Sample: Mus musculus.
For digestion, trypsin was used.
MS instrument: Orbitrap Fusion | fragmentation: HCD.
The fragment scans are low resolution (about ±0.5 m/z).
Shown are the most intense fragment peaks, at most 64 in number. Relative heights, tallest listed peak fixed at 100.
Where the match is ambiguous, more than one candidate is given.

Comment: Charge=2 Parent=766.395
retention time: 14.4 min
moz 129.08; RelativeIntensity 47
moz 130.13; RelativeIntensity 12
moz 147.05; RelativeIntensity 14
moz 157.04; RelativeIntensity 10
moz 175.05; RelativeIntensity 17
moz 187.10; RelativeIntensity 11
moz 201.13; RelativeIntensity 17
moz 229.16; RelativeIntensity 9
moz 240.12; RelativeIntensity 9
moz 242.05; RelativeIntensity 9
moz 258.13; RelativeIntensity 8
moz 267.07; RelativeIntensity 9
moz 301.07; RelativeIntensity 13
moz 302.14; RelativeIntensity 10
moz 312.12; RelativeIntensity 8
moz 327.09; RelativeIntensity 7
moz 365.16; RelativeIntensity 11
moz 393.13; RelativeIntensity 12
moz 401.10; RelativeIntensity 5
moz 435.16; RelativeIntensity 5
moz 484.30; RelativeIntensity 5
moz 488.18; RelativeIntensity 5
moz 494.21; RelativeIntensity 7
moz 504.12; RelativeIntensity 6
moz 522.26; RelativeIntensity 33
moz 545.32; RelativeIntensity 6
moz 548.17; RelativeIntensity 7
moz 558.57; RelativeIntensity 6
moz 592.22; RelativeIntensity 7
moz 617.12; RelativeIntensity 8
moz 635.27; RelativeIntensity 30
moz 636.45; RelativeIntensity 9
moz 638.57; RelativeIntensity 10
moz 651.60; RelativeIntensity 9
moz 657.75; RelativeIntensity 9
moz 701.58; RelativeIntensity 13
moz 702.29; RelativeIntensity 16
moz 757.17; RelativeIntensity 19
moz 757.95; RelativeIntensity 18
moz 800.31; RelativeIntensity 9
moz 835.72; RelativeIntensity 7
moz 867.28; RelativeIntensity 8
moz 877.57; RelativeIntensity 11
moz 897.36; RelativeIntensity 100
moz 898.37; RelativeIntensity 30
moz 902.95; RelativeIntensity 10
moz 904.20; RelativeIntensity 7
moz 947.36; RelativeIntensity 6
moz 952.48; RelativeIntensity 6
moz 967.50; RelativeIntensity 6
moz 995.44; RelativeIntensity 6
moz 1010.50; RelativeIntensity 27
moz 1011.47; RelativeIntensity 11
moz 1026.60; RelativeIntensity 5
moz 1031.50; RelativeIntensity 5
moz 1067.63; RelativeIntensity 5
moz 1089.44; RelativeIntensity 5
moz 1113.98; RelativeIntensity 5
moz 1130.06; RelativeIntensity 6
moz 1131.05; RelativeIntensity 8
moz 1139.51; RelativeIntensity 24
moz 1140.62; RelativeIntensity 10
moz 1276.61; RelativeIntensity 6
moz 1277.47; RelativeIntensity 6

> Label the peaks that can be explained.
175.05: y1 +R, 488.18: y4 +EAL, 800.31: y7 +PSQ, 897.36: y8 +P, 1010.50: y9 +L, 1139.51: y10 +E, 1276.61: y11 +H, 393.13: b4, 522.26: b5 +E, 635.27: b6 +L, 504.12: b5-18, 617.12: b6-18, 365.16: a4, 494.21: a5, 157.04: a2 or y1-18, 757.17: p-18^2, 636.45: b6 isotope, 898.37: y8 isotope, 1011.47: y9 isotope, 1140.62: y10 isotope, 1277.47: y11 isotope

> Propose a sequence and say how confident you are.
SPAHELPPSQEALR
Probability correct: 99%

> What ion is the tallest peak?
m/z 897.36 is y8: the last 8 residues (PPSQEALR), charge 1+.

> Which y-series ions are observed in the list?
y1, y4, y7, y8, y9, y10 and y11.